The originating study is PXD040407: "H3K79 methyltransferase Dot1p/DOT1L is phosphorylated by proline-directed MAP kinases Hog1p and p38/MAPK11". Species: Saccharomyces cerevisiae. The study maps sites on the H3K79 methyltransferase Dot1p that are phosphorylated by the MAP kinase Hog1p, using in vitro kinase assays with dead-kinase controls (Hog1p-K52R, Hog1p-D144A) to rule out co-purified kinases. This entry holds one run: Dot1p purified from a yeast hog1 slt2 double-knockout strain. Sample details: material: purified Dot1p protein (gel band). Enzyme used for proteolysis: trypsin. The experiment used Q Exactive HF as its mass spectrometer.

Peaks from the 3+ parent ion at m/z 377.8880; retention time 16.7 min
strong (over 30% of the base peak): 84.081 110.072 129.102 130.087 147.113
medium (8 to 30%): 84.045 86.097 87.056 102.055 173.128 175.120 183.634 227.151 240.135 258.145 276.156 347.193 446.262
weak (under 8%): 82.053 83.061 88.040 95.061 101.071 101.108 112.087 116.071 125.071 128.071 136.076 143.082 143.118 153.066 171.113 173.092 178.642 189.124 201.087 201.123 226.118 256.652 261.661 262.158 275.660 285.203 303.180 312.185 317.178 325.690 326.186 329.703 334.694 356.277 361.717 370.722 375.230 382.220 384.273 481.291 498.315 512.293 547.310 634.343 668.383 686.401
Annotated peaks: y1 at 147.11, y2 at 276.16, y3 at 347.19, y4 at 446.26, y5 at 547.31, y6 at 634.34, b2 at 285.20, b3 at 384.27, b4 at 498.32, b6 at 686.40, y1-18 at 129.10, y1-17 at 130.09, y2-18 at 258.15, b3-18^2 at 183.63, b4-17 at 481.29, b6-18 at 668.38, b6-18^2 at 334.69, a3 at 356.28, E-18 immonium at 84.05, K-17 immonium at 84.08, N immonium at 87.06, K immonium at 101.11, E immonium at 102.06, R-17 immonium at 112.09
Plausible peptides:
1) RKVNSTVAEK (almost certain, 99%)
Modified residues: none
Formula: C47H86N16O16
Calculated monoisotopic mass: 1130.6408 Da
Precursor mass error: +1.2 ppm
Protein match: Protein SSD1 (SSD1, P24276)
Taxon: Saccharomyces cerevisiae
Order not fixed by the main ion series: R1-K2